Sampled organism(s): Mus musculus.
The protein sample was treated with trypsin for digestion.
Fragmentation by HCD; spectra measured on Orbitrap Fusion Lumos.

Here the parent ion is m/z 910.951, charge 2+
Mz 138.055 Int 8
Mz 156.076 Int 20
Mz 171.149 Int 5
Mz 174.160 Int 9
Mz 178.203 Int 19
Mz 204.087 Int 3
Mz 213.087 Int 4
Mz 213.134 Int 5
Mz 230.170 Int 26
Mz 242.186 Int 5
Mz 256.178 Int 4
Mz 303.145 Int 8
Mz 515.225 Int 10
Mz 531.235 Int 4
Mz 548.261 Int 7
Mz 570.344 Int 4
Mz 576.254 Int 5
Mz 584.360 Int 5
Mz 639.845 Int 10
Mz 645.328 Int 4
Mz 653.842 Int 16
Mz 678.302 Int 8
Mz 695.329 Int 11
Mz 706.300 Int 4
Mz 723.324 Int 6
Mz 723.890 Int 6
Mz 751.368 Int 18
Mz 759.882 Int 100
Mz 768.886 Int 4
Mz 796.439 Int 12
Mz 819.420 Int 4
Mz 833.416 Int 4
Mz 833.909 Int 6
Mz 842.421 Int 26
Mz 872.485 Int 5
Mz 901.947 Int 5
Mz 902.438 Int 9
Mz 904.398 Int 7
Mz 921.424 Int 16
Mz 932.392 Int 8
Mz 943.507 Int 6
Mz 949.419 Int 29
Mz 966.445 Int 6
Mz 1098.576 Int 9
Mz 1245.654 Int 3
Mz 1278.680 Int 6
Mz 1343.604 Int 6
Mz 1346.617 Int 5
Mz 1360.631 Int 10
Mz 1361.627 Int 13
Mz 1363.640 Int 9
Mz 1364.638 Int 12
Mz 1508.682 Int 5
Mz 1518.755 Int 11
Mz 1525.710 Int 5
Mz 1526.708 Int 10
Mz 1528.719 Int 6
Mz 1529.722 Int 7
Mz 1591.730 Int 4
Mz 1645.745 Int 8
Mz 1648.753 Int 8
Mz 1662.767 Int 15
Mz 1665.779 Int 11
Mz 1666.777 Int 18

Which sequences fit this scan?
RTGC[+57.0215]TFPEK[+229.1629]PDFH
Chance of being right: 0.99
Next best: none in contention

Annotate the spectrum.
ion	m/z
y1	156.076
int(PD)	213.087
whole tag	230.170
y2	303.145
y4	515.225
a5	548.261
int(K[+229.1629]PD)	570.344
b5	576.254
int(PEK[+229.1629])	584.360
b9-NH3(2+)	645.328
b9(2+)	653.842
a6	695.329
b6-NH3	706.300
b6	723.324
b11-NH3(2+)	751.368
b11(2+)	759.882
int(PEK[+229.1629]PD)	796.439
b12(2+)	833.416
y5	872.485
precursor-H2O(2+)	901.947
precursor-NH3(2+)	902.438
a8	921.424
b8-NH3	932.392
int(PEK[+229.1629]PDF)	943.507
b8	949.419
y7	1098.576
y8	1245.654
b11	1518.755

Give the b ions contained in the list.
b5, b6, b8, b9, b11 and b12.